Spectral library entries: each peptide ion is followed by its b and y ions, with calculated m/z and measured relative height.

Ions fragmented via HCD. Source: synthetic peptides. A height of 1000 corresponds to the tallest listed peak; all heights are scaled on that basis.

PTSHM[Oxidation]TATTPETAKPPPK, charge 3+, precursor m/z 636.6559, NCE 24
[199.108, 77] = b2|[244.166, 53] = y2|[341.218, 75] = y3|[371.663, 45] = b7^2|[438.271, 156] = y4|[472.711, 128] = b9^2
[482.777, 1000] = y9^2|[533.301, 59] = y10^2|[585.758, 122] = b11^2|[735.848, 72] = b14^2|[738.451, 139] = y7|[742.319, 50] = b7
[843.367, 78] = b8|[867.493, 71] = y8|[944.414, 333] = b9|[964.546, 336] = y9

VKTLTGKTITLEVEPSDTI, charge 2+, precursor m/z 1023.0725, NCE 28
[228.171, 46] = b2|[233.150, 26] = y2|[329.218, 20] = b3|[348.177, 18] = y3|[435.209, 11] = y4|[442.302, 23] = b4
[532.261, 1000] = y5|[543.350, 29] = b5|[643.390, 40] = b12^2|[661.304, 106] = y6|[692.924, 58] = b13^2|[728.466, 49] = b7
[757.445, 133] = b14^2|[760.372, 13] = y7|[805.972, 29] = b15^2|[829.514, 32] = b8|[889.415, 31] = y8|[907.001, 95] = b17^2
[942.598, 124] = b9|[957.525, 107] = b18^2|[1002.499, 26] = y9|[1043.646, 49] = b10|[1103.547, 23] = y10|[1156.730, 133] = b11
[1285.773, 129] = b12|[1384.841, 193] = b13|[1502.795, 15] = y14|[1513.884, 507] = b14

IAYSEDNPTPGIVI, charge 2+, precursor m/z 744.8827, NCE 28
[132.102, 245] = y1|[185.128, 177] = b2|[231.170, 1000] = y2|[348.192, 80] = b3|[435.224, 67] = b4|[498.329, 686] = y5
[696.429, 84] = y7|[793.336, 295] = b7|[991.437, 569] = b9|[1145.511, 532] = b11|[1258.595, 443] = b12

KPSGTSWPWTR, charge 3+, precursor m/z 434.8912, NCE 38
[157.097, 21] = b3^2|[175.119, 385] = y1|[226.155, 104] = b2|[276.167, 201] = y2|[280.153, 271] = y4^2|[313.187, 37] = b3
[370.208, 12] = b4|[462.246, 534] = y3|[471.256, 56] = b5|[558.288, 239] = b6|[559.299, 1000] = y4|[744.367, 35] = b7